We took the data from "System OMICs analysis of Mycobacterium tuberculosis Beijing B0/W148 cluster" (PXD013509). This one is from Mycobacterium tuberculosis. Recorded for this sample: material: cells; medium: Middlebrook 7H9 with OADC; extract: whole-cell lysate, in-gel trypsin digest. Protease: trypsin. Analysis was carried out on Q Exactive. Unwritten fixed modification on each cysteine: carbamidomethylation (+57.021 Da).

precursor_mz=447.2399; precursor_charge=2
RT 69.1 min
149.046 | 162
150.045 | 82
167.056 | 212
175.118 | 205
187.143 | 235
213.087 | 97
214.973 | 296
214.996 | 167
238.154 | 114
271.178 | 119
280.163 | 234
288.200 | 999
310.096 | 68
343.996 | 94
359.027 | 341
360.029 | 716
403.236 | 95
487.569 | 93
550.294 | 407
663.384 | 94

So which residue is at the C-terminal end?
R, that is, arginine.

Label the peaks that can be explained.
175.118 y1; 213.087 b2-H2O; 271.178 y2-NH3; 288.200 y2; 403.236 y3; 550.294 y4; 663.384 y5

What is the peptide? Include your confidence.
{"(ac)-STIFDIR": "near certain, 99%"}

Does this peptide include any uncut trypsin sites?
Count: 0.

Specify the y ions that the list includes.
y1, y2, y3, y4 and y5.

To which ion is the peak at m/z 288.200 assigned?
The peak at m/z 288.200 belongs to y2, i.e. the last 2 residues (IR), charge 1+.